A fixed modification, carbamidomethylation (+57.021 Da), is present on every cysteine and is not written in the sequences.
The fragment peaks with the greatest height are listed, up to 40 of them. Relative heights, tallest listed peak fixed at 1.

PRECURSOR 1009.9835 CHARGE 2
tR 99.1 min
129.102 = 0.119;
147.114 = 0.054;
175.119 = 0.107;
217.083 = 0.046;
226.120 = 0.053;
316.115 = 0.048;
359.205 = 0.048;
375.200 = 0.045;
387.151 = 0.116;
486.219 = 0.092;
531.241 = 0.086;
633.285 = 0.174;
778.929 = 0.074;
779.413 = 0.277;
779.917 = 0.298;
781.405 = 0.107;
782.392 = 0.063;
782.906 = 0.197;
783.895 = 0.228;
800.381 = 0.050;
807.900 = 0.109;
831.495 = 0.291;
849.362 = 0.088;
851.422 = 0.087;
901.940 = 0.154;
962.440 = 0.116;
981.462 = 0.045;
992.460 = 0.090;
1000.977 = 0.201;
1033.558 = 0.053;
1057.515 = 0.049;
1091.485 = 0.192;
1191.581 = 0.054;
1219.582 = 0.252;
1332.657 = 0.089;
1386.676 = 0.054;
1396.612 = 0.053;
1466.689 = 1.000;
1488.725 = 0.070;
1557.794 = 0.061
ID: SETSGPQIKELTDEEAER [99%]
Formula: C82H135N23O36; Calculated monoisotopic mass: 2017.9440 Da; Matched intensity: 37%; Organism: Homo sapiens; Precursor neutral mass: 2017.952 Da
Interpreted peaks: y1 (175.119) | b2 (217.083) | y3 (375.200) | b4-H2O (387.151) | y5 (633.285) | b8 (800.381) | y14^2 (807.900) | y7 (849.362) | y15^2 (851.422) | y16^2 (901.940) | y8 (962.440) | precursor-H2O^2 (1000.977) | b10 (1057.515) | y9 (1091.485) | y10 (1219.582) | y11 (1332.657) | b13 (1386.676) | y13 (1557.794)

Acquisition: Sample species: Homo sapiens. The sample: strain: HCC1937; material: cells; extract: HLA class I bound peptides (immunoprecipitation); method: Q Exactive. Which fragmentation method? HCD.